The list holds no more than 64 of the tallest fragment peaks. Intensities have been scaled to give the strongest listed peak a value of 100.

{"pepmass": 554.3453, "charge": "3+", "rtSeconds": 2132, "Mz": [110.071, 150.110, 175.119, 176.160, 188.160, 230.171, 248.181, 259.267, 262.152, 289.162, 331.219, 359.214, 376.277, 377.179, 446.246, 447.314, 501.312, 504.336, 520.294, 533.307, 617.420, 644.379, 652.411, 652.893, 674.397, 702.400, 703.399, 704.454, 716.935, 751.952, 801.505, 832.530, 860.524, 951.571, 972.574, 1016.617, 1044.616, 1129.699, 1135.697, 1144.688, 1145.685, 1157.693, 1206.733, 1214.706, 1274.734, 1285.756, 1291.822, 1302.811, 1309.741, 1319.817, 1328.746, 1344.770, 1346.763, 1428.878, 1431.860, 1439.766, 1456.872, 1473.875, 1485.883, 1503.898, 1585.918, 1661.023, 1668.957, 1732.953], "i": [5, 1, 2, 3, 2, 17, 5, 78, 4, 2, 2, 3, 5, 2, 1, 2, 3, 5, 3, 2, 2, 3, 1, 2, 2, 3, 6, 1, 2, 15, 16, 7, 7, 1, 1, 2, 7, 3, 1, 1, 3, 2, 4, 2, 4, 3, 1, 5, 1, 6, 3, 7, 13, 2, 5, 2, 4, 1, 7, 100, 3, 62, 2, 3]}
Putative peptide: [TMT6plex]-ESGK[TMT6plex]PSLGAK[TMT6plex]
Probability: 90%
Other possibilities: none close
Formula: C65[13C]12H132N15[15N]3O21
Calculated monoisotopic mass: 1660.0128 Da
Precursor error: +0.8 ppm
Explained intensity: 32%
Bonds covered: 8 of 9
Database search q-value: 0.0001
From protein: Uncharacterized protein YvlB (yvlB, O34628)
Order not shown by the fragments: G3-K4
Identified fragments:
mz,ion
230.171,intact tag
331.219,a1
359.214,b1
376.277,y1
446.246,b2
447.314,y2
504.336,y3
617.420,y4
704.454,y5
801.505,y6
832.530,a4
860.524,b4
1016.617,a6
1044.616,b6
1129.699,a7
1157.693,b7
1285.756,b9
1302.811,y9
1661.023,precursor

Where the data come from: Sample source (organism): Bacillus subtilis PY79. Sample conditions: strain: PY79; material: mature spores; extract: high pH reversed-phase peptide fraction; fraction: 5. Protein digestion was performed with trypsin. MS instrument: Orbitrap Fusion.